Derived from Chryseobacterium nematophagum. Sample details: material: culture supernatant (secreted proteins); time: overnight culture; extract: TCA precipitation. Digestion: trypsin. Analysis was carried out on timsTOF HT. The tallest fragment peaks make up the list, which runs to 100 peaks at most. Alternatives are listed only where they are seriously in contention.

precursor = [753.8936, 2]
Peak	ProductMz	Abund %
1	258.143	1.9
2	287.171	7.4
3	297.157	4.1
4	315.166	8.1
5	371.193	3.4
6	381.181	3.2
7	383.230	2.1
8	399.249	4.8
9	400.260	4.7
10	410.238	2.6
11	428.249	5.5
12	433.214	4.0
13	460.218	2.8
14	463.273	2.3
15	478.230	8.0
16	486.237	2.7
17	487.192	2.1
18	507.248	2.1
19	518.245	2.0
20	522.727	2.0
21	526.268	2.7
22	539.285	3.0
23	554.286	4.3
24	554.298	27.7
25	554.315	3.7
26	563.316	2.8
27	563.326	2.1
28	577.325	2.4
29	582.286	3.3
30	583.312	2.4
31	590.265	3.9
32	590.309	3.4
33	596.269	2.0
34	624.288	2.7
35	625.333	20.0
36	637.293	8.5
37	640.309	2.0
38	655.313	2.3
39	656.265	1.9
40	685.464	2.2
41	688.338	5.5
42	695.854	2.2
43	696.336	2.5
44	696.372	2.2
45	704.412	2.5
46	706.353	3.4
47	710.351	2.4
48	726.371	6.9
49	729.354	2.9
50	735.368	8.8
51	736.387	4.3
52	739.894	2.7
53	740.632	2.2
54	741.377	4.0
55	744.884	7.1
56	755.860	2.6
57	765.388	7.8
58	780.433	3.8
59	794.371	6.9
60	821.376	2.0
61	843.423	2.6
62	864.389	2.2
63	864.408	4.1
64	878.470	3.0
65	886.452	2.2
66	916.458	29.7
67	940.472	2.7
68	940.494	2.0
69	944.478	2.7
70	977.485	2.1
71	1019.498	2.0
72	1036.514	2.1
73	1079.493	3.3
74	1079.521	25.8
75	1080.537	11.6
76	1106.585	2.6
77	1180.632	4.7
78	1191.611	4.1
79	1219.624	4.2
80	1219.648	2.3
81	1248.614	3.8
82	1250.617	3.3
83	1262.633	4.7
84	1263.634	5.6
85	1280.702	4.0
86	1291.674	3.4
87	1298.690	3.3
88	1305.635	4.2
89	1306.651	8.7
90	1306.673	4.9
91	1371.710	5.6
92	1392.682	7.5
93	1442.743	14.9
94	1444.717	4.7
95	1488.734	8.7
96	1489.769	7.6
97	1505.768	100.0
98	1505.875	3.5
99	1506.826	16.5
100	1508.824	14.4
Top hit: LSGGIYYQAPFYK (confidence 0.99)
Formula: C74H103N15O19
Calculated monoisotopic mass: 1505.7555 Da
Precursor error: +11.4 ppm
Matched intensity: 26%
Cleavages seen: 7 of 12
Neutral mass: 1505.773 Da
Fragment ions: b3 258.143 | a4 287.171 | b4-H2O 297.157 | b4 315.166 | b5-H2O 410.238 | b5 428.249 | internal-YQAP 460.218 | y4 554.298 | y5 625.333 | y12-H2O 2+ 688.338 | prec-H2O 2+ 744.884 | y7 916.458 | y8 1079.521 | y11 1306.651